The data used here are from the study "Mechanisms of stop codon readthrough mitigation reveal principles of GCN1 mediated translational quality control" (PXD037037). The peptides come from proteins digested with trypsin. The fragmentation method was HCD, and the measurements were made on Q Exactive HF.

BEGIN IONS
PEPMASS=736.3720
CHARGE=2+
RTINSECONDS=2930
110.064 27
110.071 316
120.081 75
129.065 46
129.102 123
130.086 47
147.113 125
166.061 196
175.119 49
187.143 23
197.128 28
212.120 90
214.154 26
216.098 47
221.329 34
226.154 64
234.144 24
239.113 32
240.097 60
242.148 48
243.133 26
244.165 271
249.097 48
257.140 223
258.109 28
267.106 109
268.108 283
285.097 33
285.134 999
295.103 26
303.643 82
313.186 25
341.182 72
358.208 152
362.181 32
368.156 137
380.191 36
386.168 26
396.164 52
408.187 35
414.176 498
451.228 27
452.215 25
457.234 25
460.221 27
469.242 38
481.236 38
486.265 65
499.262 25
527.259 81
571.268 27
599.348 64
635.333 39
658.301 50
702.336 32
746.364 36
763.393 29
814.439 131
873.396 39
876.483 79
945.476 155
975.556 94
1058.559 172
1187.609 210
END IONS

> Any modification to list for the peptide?
Negative.

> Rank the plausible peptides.
  FHELMSQLQNPK (very strong)

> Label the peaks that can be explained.
147.113 (y1), 244.165 (y2), 358.208 (y3), 486.265 (y4), 599.348 (y5), 814.439 (y7), 945.476 (y8), 1058.559 (y9), 1187.609 (y10), 285.134 (b2), 414.176 (b3), 527.259 (b4), 658.301 (b5), 873.396 (b7), 129.102 (y1-H2O), 130.086 (y1-NH3), 226.154 (y2-H2O), 341.182 (y3-NH3), 469.242 (y4-NH3), 396.164 (b3-H2O), 257.140 (a2), 499.262 (a4), 214.154 (int(QL-CO)), 216.098 (int(SQ)), 239.113 (int(HE-CO)), 242.148 (int(QL)), 243.133 (int(EL)), 249.097 (int(HE-H2O)), 267.106 (int(HE)), 362.181 (int(HEL-H2O)), 380.191 (int(HEL)), 460.221 (int(LMSQ)), 110.071 (immonium H), 120.081 (immonium F)

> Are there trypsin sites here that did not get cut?
Missed sites: 0.

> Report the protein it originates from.
GTP-binding protein 10 (GTPBP10, A4D1E9, Homo sapiens), residues 289 to 300.

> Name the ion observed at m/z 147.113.
m/z 147.113, ion y1, the last residue (K), charge 1+.